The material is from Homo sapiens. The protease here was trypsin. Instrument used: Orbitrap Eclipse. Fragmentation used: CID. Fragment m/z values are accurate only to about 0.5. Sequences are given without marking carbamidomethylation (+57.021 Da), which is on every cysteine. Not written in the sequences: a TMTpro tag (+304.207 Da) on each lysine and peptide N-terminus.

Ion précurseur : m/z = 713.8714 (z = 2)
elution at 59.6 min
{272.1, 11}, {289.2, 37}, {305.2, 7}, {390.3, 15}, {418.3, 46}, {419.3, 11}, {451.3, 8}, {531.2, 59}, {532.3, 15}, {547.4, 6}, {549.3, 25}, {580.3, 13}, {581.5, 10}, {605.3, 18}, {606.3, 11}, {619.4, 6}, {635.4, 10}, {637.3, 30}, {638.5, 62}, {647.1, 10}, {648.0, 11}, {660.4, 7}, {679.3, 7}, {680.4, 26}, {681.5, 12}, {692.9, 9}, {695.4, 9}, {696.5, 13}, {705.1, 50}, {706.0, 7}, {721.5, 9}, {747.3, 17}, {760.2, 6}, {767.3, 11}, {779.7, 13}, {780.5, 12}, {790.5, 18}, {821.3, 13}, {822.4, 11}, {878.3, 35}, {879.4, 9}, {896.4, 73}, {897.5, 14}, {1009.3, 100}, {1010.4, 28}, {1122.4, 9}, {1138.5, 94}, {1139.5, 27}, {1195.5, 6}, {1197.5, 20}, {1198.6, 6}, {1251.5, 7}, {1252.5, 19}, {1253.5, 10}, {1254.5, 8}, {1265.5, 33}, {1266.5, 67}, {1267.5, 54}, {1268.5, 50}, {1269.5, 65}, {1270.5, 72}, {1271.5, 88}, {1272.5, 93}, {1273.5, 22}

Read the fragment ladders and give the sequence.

The precursor ion at m/z 713.8714 carries charge 2+, so its neutral mass is 1425.728 Da.

Stepping through the y ions from the C-terminus, beginning from water plus a proton (19.018):
y2 289.2: +270.2 = possibly N + R (order not shown)
y4 531.2: +242.0 = possibly E + L/I, or N + Q (order not shown)
y5 660.4: +129.2 = E
y6 747.3: +86.9 = S
y7 878.3: +131.0 = M
y8 1009.3: +131.0 = M
Subtracting the last y ion from MH+: 417.4 = L/I with the terminal +304.21

Start at 1.007 (a proton) and follow the b series from the N-terminus:
b1 418.3: +417.3 = L/I with the terminal +304.21
b2 549.3: +131.0 = M
b3 680.4: +131.1 = M
b4 767.3: +86.9 = S
b5 896.4: +129.1 = E
b7 1138.5: +242.1 = possibly E + L/I, or N + Q (order not shown)
b8 1252.5: +114.0 = N
Beyond the last b ion, up to the whole peptide (MH+, less water): 156.2 = R

These singly charged ions give only part of the sequence: LMMSE{242.1}NR. L stands for leucine or isoleucine, which have the same mass.

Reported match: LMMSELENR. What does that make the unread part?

Gap 242.1 -> LE (242.127)
Total: 1425.728 Da calculated, 1425.728 Da from the precursor.

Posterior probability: 99%
What each peak is: 289.2: y_2, 531.2: y_4, 660.4: y_5, 747.3: y_6, 878.3: y_7, 1009.3: y_8, 418.3: b_1, 549.3: b_2, 680.4: b_3, 767.3: b_4, 896.4: b_5, 1138.5: b_7, 1252.5: b_8, 272.1: y_2-NH3, 390.3: a_1, 705.1: p-H2O^2, 419.3: b_1 iso1, 532.3: y_4 iso1, 681.5: b_3 iso1, 879.4: y_7 iso1, 897.5: b_5 iso1, 1010.4: y_8 iso1, 1139.5: b_7 iso1, 1253.5: b_8 iso1